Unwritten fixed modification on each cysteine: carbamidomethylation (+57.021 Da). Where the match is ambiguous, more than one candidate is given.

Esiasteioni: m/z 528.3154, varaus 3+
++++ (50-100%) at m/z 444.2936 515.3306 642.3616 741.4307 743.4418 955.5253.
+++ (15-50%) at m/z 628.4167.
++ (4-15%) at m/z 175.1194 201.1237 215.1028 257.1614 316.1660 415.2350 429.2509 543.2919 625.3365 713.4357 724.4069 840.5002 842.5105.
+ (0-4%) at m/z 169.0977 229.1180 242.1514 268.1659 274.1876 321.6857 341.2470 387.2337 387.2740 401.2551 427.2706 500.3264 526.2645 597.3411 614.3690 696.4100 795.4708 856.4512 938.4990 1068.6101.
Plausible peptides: {"VPAFLNVVDIAGLVR": 0.98}
Modifications: none | Molecular formula: C74H123N19O19 | Monoisotopic mass: 1581.9243 Da | Precursor error: +0.1 ppm | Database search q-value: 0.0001 | Observed mass: 1581.924 Da | Residues the ladder does not order: V1-A3, L5-N6
Assignments:
743.4418 → y7
515.3306 → y5
444.2936 → y4
642.3616 → b6
741.4307 → b7
955.5253 → b9
628.4167 → y6
842.5105 → y8
429.2509 → PAFL internal
724.4069 → b7-NH3
625.3365 → b6-NH3
543.2919 → PAFLN internal
316.1660 → PAF internal
201.1237 → DI-CO internal
713.4357 → a7
840.5002 → b8
175.1194 → y1
415.2350 → b4
215.1028 → VD internal
257.1614 → y2-NH3
274.1876 → y2
614.3690 → a6
387.2740 → y3
268.1659 → b3
169.0977 → PA internal
427.2706 → y4-NH3
229.1180 → DI internal
938.4990 → b9-NH3
242.1514 → IAG internal
1068.6101 → b10

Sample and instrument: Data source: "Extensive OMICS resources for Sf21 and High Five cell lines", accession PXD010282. Species listed for the study: Spodoptera frugiperda and Trichoplusia ni. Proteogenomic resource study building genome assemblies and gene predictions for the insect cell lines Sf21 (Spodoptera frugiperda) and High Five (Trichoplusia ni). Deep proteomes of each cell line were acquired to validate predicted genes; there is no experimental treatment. Sample details: strain: High Five; material: cells; extract: tryptic peptides, high pH reversed-phase prefractionated; method: MaxQuant Andromeda peak list, HCD FTMS. Digestion: trypsin. Fragment m/z values are singly charged equivalents where a charge could be assigned, and as recorded otherwise.